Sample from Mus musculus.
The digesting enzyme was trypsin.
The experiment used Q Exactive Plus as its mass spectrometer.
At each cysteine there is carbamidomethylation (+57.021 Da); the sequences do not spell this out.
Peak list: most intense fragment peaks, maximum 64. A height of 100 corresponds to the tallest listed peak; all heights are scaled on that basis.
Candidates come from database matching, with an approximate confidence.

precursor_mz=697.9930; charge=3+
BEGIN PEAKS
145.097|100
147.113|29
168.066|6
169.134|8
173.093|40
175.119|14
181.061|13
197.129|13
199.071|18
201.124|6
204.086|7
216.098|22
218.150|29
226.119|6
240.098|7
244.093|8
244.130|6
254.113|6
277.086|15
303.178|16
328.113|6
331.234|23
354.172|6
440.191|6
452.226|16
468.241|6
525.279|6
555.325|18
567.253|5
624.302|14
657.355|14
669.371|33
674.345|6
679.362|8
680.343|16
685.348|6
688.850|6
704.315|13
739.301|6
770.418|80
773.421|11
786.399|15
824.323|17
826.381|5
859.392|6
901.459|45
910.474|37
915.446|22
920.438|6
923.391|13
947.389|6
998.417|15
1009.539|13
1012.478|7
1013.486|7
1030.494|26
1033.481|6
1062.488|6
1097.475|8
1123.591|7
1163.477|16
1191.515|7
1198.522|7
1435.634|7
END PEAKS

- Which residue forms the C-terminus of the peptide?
  Lysine (K)

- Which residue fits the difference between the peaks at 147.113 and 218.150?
  The peaks are 71.037 apart, matching alanine (A) with residue mass 71.037.

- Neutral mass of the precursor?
  In daltons, 2090.957, from (m/z − 1.00728) × 3.

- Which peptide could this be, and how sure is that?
  TAQDKIEEM[+15.9949]EMTNSHLAK, probability 99%

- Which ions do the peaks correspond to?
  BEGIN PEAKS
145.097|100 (a2+)
147.113|29 (y1+)
168.066|6 (unknown)
169.134|8 (unknown)
173.093|40 (b2+)
175.119|14 (unknown)
181.061|13 (unknown)
197.129|13 (unknown)
199.071|18 (unknown)
201.124|6 (y2-NH3+)
204.086|7 (unknown)
216.098|22 (int. TN)
218.150|29 (y2+)
226.119|6 (unknown)
240.098|7 (unknown)
244.093|8 (int. QD)
244.130|6 (int. DK)
254.113|6 (unknown)
277.086|15 (int. EM[+15.9949])
303.178|16 (unknown)
328.113|6 (unknown)
331.234|23 (y3+)
354.172|6 (unknown)
440.191|6 (int. TNSH)
452.226|16 (int. NSHL)
468.241|6 (unknown)
525.279|6 (unknown)
555.325|18 (y5+)
567.253|5 (unknown)
624.302|14 (unknown)
657.355|14 (b6+)
669.371|33 (y6+)
674.345|6 (unknown)
679.362|8 (unknown)
680.343|16 (unknown)
685.348|6 (unknown)
688.850|6 (unknown)
704.315|13 (unknown)
739.301|6 (unknown)
770.418|80 (y7+)
773.421|11 (unknown)
786.399|15 (b7+)
824.323|17 (unknown)
826.381|5 (unknown)
859.392|6 (unknown)
901.459|45 (y8+)
910.474|37 (unknown)
915.446|22 (b8+)
920.438|6 (unknown)
923.391|13 (unknown)
947.389|6 (unknown)
998.417|15 (unknown)
1009.539|13 (unknown)
1012.478|7 (y9-H2O+)
1013.486|7 (y9-NH3+)
1030.494|26 (y9+)
1033.481|6 (unknown)
1062.488|6 (b9+)
1097.475|8 (unknown)
1123.591|7 (unknown)
1163.477|16 (unknown)
1191.515|7 (b10+)
1198.522|7 (unknown)
1435.634|7 (y12+)
END PEAKS

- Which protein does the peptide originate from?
  Leucine-rich repeat flightless-interacting protein 2 (Lrrfip2, Q91WK0), residues 382 to 399.

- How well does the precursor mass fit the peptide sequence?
  Error -2.0 ppm vs. calculated m/z 697.9944.